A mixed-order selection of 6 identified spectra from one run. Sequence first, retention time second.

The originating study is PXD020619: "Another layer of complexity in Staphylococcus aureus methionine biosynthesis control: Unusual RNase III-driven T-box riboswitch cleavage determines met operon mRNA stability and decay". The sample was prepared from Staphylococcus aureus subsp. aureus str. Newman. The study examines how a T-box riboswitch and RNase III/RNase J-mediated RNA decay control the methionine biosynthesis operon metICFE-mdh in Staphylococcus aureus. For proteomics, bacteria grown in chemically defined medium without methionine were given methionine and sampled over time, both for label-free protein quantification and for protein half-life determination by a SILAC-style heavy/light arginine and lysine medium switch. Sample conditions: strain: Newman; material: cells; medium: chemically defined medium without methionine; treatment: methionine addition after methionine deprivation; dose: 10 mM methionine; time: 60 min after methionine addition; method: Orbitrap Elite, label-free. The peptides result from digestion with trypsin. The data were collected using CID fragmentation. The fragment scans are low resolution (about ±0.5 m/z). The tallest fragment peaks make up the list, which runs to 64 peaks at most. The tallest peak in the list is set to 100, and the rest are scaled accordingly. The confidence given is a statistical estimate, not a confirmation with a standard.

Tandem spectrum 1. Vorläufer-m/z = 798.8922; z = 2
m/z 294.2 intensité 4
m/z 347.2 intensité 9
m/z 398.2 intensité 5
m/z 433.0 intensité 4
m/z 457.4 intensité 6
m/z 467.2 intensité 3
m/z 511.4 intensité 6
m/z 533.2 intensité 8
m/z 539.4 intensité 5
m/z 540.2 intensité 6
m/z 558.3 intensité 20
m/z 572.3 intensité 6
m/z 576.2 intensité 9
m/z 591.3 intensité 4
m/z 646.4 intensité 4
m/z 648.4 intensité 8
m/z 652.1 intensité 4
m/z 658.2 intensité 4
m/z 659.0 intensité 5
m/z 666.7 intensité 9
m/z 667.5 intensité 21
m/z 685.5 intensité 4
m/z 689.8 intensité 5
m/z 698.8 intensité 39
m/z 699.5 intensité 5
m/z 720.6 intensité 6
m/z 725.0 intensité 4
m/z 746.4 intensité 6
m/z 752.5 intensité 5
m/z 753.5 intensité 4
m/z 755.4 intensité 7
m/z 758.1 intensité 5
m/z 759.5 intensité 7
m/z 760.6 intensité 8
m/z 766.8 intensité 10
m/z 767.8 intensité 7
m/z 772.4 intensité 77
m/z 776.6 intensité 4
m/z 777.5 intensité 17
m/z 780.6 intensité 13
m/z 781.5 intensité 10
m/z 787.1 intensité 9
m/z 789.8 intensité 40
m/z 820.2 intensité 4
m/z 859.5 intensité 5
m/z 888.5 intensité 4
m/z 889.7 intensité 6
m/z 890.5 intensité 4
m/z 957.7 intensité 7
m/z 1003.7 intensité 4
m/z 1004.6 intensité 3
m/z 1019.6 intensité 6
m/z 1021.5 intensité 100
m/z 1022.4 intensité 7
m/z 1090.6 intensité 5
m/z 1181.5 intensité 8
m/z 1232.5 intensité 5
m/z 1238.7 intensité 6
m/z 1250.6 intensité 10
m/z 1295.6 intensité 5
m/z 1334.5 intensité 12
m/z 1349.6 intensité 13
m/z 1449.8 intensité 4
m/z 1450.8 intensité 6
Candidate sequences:
  SLTGGC(cam)PM(ox)GPYIVTK	99%
Ions assigned: 1021.5 [y9], 789.8 [precursor-18(2+)], 698.8 [y13(2+)], 558.3 [b6-18], 777.5 [y7], 1349.6 [b13], 1250.6 [b12], 576.2 [b6], 347.2 [y3], 648.4 [y12(2+)], 1181.5 [y10], 1022.4 [y9 13C], 759.5 [y7-18], 755.4 [y14(2+)], 1450.8 [b14], 511.4 [y9(2+)], 1238.7 [y11], 1232.5 [b12-18], 398.2 [b5-18], 1295.6 [y12], 591.3 [y10(2+)], 820.2 [b8]
Retention time: 58.6 min

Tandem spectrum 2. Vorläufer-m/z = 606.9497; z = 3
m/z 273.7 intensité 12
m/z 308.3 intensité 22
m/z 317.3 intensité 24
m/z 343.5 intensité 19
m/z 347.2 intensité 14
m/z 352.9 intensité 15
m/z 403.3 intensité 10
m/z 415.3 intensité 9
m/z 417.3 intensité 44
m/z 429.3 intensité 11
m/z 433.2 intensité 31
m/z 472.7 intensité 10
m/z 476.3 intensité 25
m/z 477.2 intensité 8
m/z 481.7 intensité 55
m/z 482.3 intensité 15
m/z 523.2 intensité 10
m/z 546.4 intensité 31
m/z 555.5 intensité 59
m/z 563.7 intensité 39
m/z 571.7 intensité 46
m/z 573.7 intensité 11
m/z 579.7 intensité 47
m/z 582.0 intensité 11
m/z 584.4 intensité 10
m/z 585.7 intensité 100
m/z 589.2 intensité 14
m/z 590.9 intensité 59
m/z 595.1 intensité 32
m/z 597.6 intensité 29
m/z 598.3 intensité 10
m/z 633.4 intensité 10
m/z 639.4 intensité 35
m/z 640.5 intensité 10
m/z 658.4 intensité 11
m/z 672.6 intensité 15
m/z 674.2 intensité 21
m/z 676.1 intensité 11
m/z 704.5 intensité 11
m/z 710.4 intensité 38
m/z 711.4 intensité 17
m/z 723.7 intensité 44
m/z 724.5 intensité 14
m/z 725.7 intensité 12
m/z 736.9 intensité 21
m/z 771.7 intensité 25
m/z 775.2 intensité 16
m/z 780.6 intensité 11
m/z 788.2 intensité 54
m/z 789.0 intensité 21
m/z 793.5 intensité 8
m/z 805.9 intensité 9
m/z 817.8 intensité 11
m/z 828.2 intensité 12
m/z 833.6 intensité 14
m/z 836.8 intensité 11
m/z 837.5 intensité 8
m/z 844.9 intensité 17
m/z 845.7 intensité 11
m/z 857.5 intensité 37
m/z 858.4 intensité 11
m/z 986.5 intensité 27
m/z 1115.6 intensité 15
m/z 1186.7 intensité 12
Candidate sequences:
  HASHLSAEEM(ox)AYESLK	99%
Ions assigned: 555.5 [b10(2+)], 590.9 [b11(2+)], 481.7 [b9(2+)], 417.3 [b8(2+)], 710.4 [y6], 857.5 [y7], 639.4 [y5], 433.2 [b4], 546.4 [b5], 986.5 [y8], 476.3 [y4], 317.3 [b6(2+)], 736.9 [b13(2+)], 711.4 [y6 13C], 352.9 [b7(2+)], 1115.6 [y9], 672.6 [b12(2+)], 347.2 [y3], 273.7 [b5(2+)], 828.2 [b15-18(2+)], 1186.7 [y10], 780.6 [b14(2+)], 582.0 [b11-18(2+)], 704.5 [b7], 429.3 [y7(2+)], 858.4 [y7 13C], 472.7 [b9-18(2+)], 633.4 [b6], 640.5 [y5 13C], 805.9 [y14(2+)], 415.3 [b4-18], 477.2 [y4 13C]
Retention time: 34.6 min

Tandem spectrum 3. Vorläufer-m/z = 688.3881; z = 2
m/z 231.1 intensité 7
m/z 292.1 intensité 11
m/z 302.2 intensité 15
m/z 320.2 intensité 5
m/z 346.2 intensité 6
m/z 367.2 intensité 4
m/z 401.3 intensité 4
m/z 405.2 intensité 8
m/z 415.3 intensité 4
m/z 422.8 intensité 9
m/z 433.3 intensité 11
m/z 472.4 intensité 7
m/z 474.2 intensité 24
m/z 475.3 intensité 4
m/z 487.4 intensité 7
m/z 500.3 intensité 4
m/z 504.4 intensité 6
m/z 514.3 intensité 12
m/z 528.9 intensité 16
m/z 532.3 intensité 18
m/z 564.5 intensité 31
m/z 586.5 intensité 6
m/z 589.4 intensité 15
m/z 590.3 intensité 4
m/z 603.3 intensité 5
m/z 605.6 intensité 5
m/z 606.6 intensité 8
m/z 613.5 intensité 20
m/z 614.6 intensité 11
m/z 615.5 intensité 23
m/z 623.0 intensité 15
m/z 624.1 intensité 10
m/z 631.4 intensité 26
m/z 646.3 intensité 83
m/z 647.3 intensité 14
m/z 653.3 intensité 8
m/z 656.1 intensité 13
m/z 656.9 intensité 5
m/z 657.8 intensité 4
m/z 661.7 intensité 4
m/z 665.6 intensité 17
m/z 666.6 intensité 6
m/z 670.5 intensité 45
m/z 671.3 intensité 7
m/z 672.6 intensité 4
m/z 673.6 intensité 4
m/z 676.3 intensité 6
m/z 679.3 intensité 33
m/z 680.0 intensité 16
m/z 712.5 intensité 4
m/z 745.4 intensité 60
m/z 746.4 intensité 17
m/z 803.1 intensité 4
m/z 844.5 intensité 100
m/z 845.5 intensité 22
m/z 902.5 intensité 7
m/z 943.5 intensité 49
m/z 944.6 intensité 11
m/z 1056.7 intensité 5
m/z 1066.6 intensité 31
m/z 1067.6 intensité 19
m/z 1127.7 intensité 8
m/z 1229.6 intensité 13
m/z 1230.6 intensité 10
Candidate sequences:
  FTALVVVGDKNGR	99%
Ions assigned: 844.5 [y8], 646.3 [y6], 745.4 [y7], 943.5 [y9], 679.3 [precursor-18(2+)], 564.5 [y11(2+)], 631.4 [b6], 474.2 [y4], 845.5 [y8 13C], 613.5 [b6-18], 532.3 [b5], 746.4 [y7 13C], 528.9 [y10(2+)], 589.4 [y5], 302.2 [b3-18], 647.3 [y6 13C], 514.3 [b5-18], 433.3 [b4], 292.1 [a3], 944.6 [y9 13C], 422.8 [y8(2+)], 1127.7 [y11], 405.2 [a4], 902.5 [b9], 472.4 [y9(2+)], 231.1 [b2-18], 504.4 [a5], 346.2 [y3], 320.2 [b3], 603.3 [a6], 1056.7 [y10], 475.3 [y4 13C], 415.3 [b4-18], 590.3 [y5 13C], 712.5 [b7-18]
Retention time: 56.5 min

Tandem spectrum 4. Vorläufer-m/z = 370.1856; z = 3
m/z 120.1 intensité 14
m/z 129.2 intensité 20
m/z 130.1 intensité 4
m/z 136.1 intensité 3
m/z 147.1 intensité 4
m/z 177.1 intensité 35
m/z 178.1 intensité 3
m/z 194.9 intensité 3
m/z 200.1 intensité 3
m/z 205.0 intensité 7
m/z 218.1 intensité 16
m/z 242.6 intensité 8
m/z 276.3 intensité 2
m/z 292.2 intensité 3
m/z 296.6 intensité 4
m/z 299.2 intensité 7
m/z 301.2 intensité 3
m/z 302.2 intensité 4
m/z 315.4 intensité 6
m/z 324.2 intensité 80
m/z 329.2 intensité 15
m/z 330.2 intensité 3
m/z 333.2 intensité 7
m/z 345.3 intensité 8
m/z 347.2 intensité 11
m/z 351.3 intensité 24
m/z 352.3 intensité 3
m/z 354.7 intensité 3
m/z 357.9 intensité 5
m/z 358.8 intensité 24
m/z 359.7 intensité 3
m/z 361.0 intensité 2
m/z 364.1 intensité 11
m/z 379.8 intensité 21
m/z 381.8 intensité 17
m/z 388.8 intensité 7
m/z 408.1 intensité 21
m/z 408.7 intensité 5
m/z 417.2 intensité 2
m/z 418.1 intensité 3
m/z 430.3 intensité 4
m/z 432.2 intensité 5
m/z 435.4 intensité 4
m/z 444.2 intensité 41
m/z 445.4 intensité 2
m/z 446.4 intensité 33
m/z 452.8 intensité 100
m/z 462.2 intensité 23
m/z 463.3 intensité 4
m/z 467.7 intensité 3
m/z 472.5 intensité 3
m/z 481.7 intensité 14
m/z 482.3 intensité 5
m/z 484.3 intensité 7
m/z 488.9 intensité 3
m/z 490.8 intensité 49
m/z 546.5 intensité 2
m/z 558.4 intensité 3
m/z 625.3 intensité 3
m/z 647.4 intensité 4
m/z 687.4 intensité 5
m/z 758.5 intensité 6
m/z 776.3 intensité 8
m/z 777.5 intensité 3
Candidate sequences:
  GFKEYHEAK	99%
Ions assigned: 452.8 [y7(2+)], 324.2 [y5(2+)], 177.1 [a2], 446.4 [b7(2+)], 351.3 [y8(3+)], 462.2 [b4], 379.8 [y6-18(2+)], 129.2 [y1-18], 381.8 [b6(2+)], 218.1 [y2], 329.2 [y3-18], 120.1 [imm F], 481.7 [b8(2+)], 347.2 [y3], 364.1 [precursor-18(3+)], 776.3 [y6], 242.6 [y4(2+)], 388.8 [y6(2+)], 484.3 [y4], 333.2 [b3], 205.0 [b2], 463.3 [b4 13C], 147.1 [y1], 647.4 [y5], 136.1 [imm Y], 625.3 [b5], 777.5 [y6 13C], 200.1 [y2-18]
Retention time: 10.0 min

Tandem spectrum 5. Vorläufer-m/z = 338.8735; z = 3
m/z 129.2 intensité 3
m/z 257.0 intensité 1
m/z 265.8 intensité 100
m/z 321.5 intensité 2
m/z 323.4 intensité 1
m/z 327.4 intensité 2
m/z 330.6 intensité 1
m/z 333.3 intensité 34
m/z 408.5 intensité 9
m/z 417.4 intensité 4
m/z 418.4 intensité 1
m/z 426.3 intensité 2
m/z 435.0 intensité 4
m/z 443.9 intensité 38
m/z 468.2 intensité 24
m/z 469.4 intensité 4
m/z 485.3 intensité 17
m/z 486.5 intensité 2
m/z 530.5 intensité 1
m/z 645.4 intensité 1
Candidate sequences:
  KAGIDINRK	99%
Ions assigned: 265.8 [y4(2+)], 443.9 [y8(2+)], 333.3 [precursor-18(3+)], 468.2 [b5-17], 485.3 [b5], 408.5 [y7(2+)], 417.4 [y3], 469.4 [b5-17 13C], 486.5 [b5 13C], 418.4 [y3 13C], 645.4 [y5]
Retention time: 10.7 min

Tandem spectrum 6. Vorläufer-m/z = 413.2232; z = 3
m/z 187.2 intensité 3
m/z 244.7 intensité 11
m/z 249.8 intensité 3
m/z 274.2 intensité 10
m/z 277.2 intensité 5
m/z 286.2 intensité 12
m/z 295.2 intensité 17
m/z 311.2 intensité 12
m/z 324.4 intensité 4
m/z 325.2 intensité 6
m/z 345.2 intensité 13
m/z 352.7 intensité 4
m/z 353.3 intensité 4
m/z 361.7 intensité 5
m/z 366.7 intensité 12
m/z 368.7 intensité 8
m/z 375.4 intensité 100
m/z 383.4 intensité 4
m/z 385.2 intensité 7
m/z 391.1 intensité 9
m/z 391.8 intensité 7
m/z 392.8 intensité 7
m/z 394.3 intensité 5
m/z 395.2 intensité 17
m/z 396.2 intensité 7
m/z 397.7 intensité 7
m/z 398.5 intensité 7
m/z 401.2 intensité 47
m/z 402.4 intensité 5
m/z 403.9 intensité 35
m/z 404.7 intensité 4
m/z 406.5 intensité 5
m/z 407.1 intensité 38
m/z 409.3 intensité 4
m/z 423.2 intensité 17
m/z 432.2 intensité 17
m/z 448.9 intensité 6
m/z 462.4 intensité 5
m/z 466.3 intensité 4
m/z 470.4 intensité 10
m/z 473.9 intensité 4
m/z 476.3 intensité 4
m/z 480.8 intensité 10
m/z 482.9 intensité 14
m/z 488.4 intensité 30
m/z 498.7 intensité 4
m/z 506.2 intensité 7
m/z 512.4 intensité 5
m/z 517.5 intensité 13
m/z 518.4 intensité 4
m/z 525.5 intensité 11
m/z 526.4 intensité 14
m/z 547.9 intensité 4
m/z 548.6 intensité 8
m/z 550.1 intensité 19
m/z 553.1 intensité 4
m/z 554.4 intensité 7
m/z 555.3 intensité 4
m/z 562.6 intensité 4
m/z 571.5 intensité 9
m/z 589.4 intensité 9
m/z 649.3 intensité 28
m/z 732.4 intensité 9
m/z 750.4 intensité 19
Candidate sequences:
  DAHPEVTLTVR	99%
Ions assigned: 375.4 [y3], 407.1 [precursor-18(3+)], 488.4 [y4], 649.3 [b6], 750.4 [b7], 295.2 [y5(2+)], 432.2 [b8(2+)], 482.9 [b9(2+)], 526.4 [y9(2+)], 517.5 [y9-18(2+)], 366.7 [b7-18(2+)], 286.2 [y5-18(2+)], 244.7 [y4(2+)], 274.2 [y2], 470.4 [y4-18], 732.4 [b7-18], 589.4 [y5], 325.2 [b6(2+)], 409.3 [y7(2+)], 187.2 [b2]
Retention time: 46.5 min